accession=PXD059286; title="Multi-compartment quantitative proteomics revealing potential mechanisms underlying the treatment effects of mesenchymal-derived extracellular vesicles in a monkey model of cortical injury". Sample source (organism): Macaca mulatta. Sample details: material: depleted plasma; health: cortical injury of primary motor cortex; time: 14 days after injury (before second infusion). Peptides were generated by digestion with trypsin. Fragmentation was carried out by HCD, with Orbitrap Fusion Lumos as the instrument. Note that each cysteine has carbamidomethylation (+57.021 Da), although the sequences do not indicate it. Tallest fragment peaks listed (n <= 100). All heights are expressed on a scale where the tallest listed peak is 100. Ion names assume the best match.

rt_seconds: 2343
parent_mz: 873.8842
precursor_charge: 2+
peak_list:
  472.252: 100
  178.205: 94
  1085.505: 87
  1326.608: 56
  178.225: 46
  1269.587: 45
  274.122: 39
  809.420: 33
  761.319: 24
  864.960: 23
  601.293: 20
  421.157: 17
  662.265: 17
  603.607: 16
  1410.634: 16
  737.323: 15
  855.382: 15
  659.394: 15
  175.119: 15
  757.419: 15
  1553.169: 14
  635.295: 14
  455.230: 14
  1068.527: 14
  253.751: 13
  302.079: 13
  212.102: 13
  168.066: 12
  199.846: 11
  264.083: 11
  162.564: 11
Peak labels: 472.252: y4+ | 601.293: y5+ | 761.319: y6+ | 1085.505: y9+ | 1269.587: y11+ | 635.295: y11++ | 1326.608: y12+ | 737.323: y13++ | 274.122: b2+ | 421.157: b3+ | 662.265: b6+ | 455.230: y4-NH3+ | 212.102: int(PN)
Potential peptides:
1. LCM(ox)GPSPNLCEPNNK (prob. 0.99)
Modified residues: oxidation on M3
Chemical formula: C70H115N21O25S3
Calculated mass: 1745.7535 Da
Precursor error: +0.2 ppm
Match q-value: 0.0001
Stretches of unproven order: L1-C2, P5-S6, P7-L9, P12-K15